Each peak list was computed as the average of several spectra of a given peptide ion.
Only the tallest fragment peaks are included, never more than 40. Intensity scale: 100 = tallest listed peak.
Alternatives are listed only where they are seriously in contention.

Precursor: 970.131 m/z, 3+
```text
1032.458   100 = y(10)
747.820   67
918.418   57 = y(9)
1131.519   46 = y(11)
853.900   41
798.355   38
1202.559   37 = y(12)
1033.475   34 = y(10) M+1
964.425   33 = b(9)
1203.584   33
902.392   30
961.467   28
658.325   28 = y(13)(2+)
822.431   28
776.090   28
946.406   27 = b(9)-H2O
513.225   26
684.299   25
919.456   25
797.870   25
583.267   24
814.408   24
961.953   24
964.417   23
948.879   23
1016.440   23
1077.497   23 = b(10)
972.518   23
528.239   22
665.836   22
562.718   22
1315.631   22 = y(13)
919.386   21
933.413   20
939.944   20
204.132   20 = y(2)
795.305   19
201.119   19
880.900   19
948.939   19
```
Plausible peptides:
* AMSQQTM[+15.9949]GILSNSEVIAVNQDSQGAQGK (low, 55%)
* AM[+15.9949]SQQTMGILSNSEVIAVNQDSQGAQGK (very low, 30%)
Too few site-determining ions to place the modification firmly.

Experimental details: Derived from Zea mays. Fragmentation technique: CID.